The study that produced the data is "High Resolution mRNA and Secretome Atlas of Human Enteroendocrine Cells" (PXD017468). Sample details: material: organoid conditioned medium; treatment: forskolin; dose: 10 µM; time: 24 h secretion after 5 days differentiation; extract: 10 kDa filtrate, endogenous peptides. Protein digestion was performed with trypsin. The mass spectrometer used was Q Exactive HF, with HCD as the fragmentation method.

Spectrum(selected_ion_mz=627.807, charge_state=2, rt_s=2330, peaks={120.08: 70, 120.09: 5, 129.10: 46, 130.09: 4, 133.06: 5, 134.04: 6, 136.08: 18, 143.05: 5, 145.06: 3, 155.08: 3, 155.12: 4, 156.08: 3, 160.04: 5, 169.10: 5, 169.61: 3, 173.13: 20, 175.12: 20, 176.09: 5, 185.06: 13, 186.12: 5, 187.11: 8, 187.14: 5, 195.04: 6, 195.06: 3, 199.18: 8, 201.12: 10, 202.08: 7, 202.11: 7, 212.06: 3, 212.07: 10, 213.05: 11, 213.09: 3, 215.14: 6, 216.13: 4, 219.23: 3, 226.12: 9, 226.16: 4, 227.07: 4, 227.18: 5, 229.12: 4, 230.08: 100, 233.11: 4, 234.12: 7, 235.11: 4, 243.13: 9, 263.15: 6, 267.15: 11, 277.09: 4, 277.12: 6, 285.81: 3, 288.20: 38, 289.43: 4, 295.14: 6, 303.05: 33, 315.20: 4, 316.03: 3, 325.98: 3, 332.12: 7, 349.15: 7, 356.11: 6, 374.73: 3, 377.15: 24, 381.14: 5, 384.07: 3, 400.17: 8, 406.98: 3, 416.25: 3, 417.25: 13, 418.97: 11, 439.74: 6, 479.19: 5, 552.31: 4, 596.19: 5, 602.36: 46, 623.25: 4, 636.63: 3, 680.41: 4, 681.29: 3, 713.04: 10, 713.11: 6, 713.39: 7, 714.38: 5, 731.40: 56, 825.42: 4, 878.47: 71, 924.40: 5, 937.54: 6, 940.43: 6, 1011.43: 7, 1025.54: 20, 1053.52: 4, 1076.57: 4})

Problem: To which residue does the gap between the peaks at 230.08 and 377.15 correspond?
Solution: The distance between the peaks is 147.07, which fits the residue mass of phenylalanine (F), 147.07.

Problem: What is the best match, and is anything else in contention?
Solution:
- DNFFEGKELR - 90%

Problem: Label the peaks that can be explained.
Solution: immonium F 120.08, y1+ 175.12, internal-GK 186.12, a2+ 202.08, b2-H2O+ 212.07, b2-NH3+ 213.05, internal-EL-CO 215.14, b2+ 230.08, internal-EL 243.13, internal-FF-CO 267.15, internal-FE 277.12, y2+ 288.20, internal-FF 295.14, a3+ 349.15, b3+ 377.15, y3+ 417.25, y7++ 439.74, y5+ 602.36, y6-H2O+ 713.39, y6-NH3+ 714.38, y6+ 731.40, y7+ 878.47, y8+ 1025.54

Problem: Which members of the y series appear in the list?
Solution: y1, y2, y3, y5, y6, y7 and y8.